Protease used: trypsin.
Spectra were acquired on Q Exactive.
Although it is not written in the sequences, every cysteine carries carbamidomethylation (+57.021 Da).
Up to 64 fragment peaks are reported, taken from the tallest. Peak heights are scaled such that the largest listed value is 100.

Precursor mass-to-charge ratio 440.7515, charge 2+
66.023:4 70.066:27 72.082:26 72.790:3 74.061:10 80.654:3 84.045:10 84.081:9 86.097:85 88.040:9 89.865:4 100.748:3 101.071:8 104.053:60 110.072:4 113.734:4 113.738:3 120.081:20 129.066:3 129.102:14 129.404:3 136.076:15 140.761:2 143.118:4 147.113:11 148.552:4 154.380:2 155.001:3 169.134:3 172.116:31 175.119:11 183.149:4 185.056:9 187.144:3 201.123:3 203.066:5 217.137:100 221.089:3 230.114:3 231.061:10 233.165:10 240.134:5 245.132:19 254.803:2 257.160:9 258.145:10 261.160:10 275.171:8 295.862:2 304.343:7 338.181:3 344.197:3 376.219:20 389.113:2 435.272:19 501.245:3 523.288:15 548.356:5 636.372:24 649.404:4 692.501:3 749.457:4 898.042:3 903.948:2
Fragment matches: 74.061 = immonium T; 84.045 = immonium Q-NH3; 84.081 = immonium K-NH3; 86.097 = immonium L/I; 101.071 = immonium Q; 104.053 = immonium M; 120.081 = immonium F; 129.102 = y1-H2O; 147.113 = y1; 217.137 = a2; 230.114 = int(TQ); 233.165 = int(LF-CO); 245.132 = b2; 257.160 = y2-H2O; 258.145 = y2-NH3; 261.160 = int(LF); 275.171 = y2; 376.219 = y3; 523.288 = y4; 636.372 = y5; 749.457 = y6
Putative peptide: MLLFTQK
Match probability: 99%
PTMs: none
Monoisotopic mass: 879.4888 Da
Intensity explained: 63%
Cleavages seen: 6 of 6
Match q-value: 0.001